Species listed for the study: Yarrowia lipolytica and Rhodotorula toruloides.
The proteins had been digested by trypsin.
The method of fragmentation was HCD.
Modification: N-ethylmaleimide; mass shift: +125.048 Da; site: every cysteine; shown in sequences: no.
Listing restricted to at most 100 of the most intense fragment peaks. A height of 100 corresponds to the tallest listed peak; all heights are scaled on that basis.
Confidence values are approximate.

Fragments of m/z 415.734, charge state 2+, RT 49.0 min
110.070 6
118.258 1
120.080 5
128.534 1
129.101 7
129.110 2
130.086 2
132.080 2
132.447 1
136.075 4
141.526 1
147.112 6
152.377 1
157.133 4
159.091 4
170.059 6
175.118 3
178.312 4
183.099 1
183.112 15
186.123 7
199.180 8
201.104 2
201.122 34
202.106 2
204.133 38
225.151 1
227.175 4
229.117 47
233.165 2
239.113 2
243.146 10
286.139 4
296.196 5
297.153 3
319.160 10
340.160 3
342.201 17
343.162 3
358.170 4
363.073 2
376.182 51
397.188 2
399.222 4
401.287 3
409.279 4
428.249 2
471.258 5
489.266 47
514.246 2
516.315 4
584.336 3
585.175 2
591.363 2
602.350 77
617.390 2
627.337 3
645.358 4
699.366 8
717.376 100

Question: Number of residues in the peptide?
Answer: Residues: 8.

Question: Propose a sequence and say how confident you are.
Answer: IDLLGDGK 99%

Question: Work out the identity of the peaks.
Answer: 129.101 is y1-H2O, 130.086 is y1-NH3, 147.112 is y1, 186.123 is y2-H2O, 199.180 is int(LL-CO), 201.122 is a2, 204.133 is y2, 227.175 is int(LL), 229.117 is b2, 286.139 is int(LGD), 319.160 is y3, 342.201 is b3, 343.162 is int(LGDG), 358.170 is y4-H2O, 376.182 is y4, 399.222 is int(DLLG), 471.258 is y5-H2O, 489.266 is y5, 584.336 is y6-H2O, 602.350 is y6, 627.337 is b6, 699.366 is y7-H2O, 717.376 is y7

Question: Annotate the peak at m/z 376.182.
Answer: The peak at m/z 376.182 belongs to y4, i.e. the last 4 residues (GDGK), charge 1+.

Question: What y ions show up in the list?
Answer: y1, y2, y3, y4, y5, y6 and y7.

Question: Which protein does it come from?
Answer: Eukaryotic translation initiation factor 3 subunit E (FGENESH: predicted gene_5.312, A0A0K3CI66, Rhodotorula toruloides), residues 839 to 846; number of other genes with the same peptide: 1.